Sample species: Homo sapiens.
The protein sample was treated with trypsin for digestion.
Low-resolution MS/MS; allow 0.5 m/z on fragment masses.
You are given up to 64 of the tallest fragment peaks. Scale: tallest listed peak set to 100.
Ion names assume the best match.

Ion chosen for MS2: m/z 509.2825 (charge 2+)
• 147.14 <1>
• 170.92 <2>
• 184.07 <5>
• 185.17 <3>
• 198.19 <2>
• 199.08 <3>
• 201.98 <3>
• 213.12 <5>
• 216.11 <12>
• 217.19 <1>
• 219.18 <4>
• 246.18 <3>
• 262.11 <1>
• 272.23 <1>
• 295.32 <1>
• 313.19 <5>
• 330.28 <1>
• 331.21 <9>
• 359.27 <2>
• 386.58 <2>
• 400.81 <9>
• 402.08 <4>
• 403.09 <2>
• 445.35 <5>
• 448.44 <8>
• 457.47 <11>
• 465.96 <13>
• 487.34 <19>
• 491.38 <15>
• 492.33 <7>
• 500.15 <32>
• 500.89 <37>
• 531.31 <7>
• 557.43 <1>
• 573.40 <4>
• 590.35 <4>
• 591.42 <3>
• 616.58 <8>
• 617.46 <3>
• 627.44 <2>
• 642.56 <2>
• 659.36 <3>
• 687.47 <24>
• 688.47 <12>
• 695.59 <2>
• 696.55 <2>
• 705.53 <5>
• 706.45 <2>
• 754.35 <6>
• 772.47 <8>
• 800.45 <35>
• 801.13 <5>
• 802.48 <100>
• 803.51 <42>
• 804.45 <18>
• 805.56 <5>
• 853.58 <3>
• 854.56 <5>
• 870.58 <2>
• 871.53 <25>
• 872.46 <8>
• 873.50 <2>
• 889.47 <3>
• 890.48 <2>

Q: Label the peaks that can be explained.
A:
147.14  y1
246.18  y2
359.27  y3
487.34  y4
687.47  y6
802.48  y7
465.96  y8²⁺
216.11  b2
331.21  b3
531.31  b5
659.36  b6
772.47  b7
871.53  b8
198.19  b2-H2O
199.08  b2-NH3
313.19  b3-H2O
754.35  b7-H2O
853.58  b8-H2O
854.56  b8-NH3
500.15  prec-H2O²⁺
688.47  y6+i
803.51  y7+i
872.46  b8+i

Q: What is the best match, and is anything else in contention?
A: {"SKDAEQLVK": "99%"}

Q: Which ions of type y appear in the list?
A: y1, y2, y3, y4, y6, y7 and y8.

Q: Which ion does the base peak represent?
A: What appears at m/z 802.48 is y7, namely the last 7 residues (DAEQLVK), charge 1+.

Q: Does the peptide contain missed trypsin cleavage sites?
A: Cleavage did not occur after K2; the total is 1.

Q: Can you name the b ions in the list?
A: b2, b3, b5, b6, b7 and b8.